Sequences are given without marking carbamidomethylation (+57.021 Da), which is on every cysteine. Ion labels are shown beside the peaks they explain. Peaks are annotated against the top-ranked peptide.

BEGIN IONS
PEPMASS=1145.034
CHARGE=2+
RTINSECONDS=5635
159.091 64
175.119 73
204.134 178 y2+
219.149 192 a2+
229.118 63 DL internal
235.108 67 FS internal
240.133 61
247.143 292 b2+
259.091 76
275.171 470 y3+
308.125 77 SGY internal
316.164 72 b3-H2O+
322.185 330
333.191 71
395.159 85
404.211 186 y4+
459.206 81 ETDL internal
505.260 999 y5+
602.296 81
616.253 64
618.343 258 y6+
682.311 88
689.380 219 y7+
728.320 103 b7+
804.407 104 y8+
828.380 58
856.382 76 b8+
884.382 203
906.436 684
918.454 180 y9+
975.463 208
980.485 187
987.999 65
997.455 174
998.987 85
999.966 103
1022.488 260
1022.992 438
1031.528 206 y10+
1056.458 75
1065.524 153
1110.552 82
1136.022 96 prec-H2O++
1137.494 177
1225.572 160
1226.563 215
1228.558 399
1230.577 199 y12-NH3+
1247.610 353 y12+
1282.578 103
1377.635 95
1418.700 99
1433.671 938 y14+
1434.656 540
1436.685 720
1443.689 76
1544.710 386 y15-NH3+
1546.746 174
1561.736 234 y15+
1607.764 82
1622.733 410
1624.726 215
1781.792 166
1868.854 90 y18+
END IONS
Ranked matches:
1. VFSSSGYQGETDLNDAITEAGK (confidence 99%)
Mods: none
Molecular formula: C97H149N25O39
Calculated mass: 2288.0445 Da
Protein match: Sorting nexin-9 (SNX9, Q9Y5X1)
Observed mass: 2288.053 Da
Order taken from the database: V1-F2, S5-Y7, G9-E10, T11-D12, G21-K22

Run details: This sample is of Homo sapiens origin. Conditions of this sample: strain: K562; treatment: none (nuclear proteome); extract: nuclear extract, FASP digest; method: label-free, SAX fractionation; fraction: SAX pH 3. Fragmentation technique: HCD.